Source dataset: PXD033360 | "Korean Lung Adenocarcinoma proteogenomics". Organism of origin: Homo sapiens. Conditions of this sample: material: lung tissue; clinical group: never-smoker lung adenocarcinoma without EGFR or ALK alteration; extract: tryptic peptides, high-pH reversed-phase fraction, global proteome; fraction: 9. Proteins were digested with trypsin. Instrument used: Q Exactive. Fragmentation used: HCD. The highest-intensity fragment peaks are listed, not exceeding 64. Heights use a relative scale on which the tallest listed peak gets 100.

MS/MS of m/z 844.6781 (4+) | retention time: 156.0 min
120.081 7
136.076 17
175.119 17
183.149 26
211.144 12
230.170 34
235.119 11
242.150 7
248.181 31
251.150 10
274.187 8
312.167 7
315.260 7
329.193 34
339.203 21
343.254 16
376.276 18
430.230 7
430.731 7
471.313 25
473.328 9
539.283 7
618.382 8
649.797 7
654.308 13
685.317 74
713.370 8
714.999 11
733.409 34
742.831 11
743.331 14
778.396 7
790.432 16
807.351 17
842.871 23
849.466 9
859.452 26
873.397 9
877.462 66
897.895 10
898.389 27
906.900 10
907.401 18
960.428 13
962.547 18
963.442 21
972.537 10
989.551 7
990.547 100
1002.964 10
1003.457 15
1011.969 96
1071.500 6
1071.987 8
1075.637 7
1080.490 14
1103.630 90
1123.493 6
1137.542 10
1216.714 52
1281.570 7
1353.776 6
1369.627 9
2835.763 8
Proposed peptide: [+229.1629]-LQFDGSLIIHPLQAEDAGTYSC[+57.0215]GSTRPGR (near certain, 99%)
Molecular formula: C143[13C]4H232N41[15N]O47S
Calculated monoisotopic mass: 3374.6880 Da
Cleavages seen: 19 of 28
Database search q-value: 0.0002
Precursor neutral mass: 3374.683 Da
Order taken from the database: G18-R26, P27-G28
Ion assignments: 990.547 (b7), 1011.969 (y19^2), 1103.630 (b8), 685.317 (y13^2), 877.462 (b6), 1216.714 (b9), 733.409 (b4), 230.170 (tag ion), 329.193 (y3), 898.389 (y17-17^2), 183.149 (int. PL-28), 859.452 (b6-18), 471.313 (b2), 842.871 (y16^2), 963.442 (y18^2), 339.203 (int. PLQ), 907.401 (y17^2+i), 962.547 (a7), 807.351 (y15^2), 175.119 (y1), 136.076 (imm Y), 790.432 (b5), 343.254 (b1), 1003.457 (y19-17^2), 743.331 (y14^2+i), 1080.490 (y20^2), 960.428 (y9-17), 654.308 (int. PLQAED), 211.144 (int. PL), 742.831 (y14^2), 235.119 (int. HP), 897.895 (y17-18^2), 251.150 (int. IH), 906.900 (y17^2), 972.537 (b7-18), 1002.964 (y19-18^2), 849.466 (a6), 873.397 (y8-17), 1369.627 (y13), 618.382 (b3), 1071.987 (y20-17^2), 713.370 (y7-17), 120.081 (imm F), 1075.637 (a8), 649.797 (y12^2), 312.167 (y3-17), 242.150 (int. LQ), 315.260 (a1), 1281.570 (y12-17), 539.283 (int. PLQAE), 1123.493 (y10-17), 1353.776 (b10), 1071.500 (y20-18^2)